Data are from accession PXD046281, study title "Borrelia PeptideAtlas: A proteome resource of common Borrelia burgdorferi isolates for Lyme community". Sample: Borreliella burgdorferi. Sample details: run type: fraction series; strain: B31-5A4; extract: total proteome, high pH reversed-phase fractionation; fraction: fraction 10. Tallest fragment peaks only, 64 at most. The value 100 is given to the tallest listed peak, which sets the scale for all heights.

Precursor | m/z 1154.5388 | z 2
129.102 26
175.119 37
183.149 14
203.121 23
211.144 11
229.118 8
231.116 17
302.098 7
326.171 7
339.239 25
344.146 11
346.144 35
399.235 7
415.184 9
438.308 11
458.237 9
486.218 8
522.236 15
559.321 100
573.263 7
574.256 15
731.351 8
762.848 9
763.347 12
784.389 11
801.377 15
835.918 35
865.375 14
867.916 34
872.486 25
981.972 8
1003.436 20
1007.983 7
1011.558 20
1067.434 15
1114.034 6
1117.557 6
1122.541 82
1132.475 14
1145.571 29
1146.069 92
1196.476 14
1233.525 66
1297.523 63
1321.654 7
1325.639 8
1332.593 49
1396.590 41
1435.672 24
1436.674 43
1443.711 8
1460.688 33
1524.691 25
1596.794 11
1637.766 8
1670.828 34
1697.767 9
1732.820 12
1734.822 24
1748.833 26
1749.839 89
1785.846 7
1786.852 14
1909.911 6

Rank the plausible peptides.
MVDLDPIKVTESDVEDEM(+15.99)AR
How sure: 0.99

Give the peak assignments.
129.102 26 unknown
175.119 37 y1
183.149 14 unknown
203.121 23 a2
211.144 11 unknown
229.118 8 unknown
231.116 17 b2
302.098 7 unknown
326.171 7 int(LDP)
339.239 25 int(PIK)
344.146 11 int(DLD)
346.144 35 b3
399.235 7 unknown
415.184 9 unknown
438.308 11 int(PIKV)
458.237 9 y4-CH4SO
486.218 8 unknown
522.236 15 y4
559.321 100 unknown
573.263 7 y5-CH4SO
574.256 15 b5
731.351 8 unknown
762.848 9 y13++
763.347 12 y13++ isotope
784.389 11 b7
801.377 15 y7-CH4SO
835.918 35 y15-CH4SO++
865.375 14 y7
867.916 34 y15++
872.486 25 unknown
981.972 8 y17++
1003.436 20 y9-CH4SO
1007.983 7 unknown
1011.558 20 b9
1067.434 15 y9
1114.034 6 unknown
1117.557 6 unknown
1122.541 82 p-CH4SO++
1132.475 14 y10-CH4SO
1145.571 29 unknown
1146.069 92 unknown
1196.476 14 y10
1233.525 66 y11-CH4SO
1297.523 63 y11
1321.654 7 unknown
1325.639 8 unknown
1332.593 49 y12-CH4SO
1396.590 41 y12
1435.672 24 unknown
1436.674 43 unknown
1443.711 8 b13
1460.688 33 y13-CH4SO
1524.691 25 y13
1596.794 11 unknown
1637.766 8 y14
1670.828 34 y15-CH4SO
1697.767 9 unknown
1732.820 12 unknown
1734.822 24 y15
1748.833 26 unknown
1749.839 89 unknown
1785.846 7 y16-CH4SO
1786.852 14 b16
1909.911 6 unknown

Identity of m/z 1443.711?
mz=1443.711; ion=b13; description=the first 13 residues (MVDLDPIKVTESD), charge 1+

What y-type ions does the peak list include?
y1, y4, y7, y9, y10, y11, y12, y13, y14, y15 and y17.

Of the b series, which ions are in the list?
b2, b3, b5, b7, b9, b13 and b16.

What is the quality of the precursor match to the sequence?
Against the calculated m/z of 1154.5378, the error is +0.9 ppm.